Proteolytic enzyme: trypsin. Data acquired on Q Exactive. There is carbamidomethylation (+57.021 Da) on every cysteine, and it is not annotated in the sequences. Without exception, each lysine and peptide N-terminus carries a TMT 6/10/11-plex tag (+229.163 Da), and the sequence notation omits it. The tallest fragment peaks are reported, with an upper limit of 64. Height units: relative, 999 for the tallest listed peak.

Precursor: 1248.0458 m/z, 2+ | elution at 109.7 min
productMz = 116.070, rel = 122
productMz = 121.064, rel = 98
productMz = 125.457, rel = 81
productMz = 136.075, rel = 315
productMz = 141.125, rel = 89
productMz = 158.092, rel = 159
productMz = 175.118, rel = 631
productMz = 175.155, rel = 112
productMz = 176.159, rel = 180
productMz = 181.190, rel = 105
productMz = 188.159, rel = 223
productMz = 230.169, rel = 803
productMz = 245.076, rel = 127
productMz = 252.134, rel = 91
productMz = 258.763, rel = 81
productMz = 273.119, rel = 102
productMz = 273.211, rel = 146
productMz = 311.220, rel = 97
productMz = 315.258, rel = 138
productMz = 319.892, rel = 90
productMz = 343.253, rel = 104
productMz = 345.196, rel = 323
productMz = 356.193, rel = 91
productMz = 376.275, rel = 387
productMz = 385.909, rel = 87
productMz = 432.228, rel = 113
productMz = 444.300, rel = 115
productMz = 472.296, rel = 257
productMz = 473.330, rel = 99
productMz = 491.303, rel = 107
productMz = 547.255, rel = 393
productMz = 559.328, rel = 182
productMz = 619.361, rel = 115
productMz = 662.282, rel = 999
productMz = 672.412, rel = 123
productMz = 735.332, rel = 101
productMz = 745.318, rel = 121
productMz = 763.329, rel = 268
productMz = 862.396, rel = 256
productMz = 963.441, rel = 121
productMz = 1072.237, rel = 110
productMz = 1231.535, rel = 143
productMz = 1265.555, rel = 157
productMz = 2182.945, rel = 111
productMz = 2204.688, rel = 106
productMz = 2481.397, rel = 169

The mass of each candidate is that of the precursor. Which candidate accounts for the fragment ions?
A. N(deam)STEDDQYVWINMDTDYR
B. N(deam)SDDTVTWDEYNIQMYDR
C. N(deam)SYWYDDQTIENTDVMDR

It is B, N(deam)SDDTVTWDEYNIQMYDR. Totals of matched b and y ions: 3 for A, 9 for B and 3 for C.

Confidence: 99%
Explained peaks:
175.118,y1
1231.535,y9
345.196,b1
432.228,b2
547.255,b3
662.282,b4
763.329,b5
862.396,b6
963.441,b7
158.092,y1-NH3
273.119,y2-NH3
745.318,b5-H2O
735.332,a5
245.076,internal DE
356.193,internal NIQ
136.075,imm Y
230.169,intact tag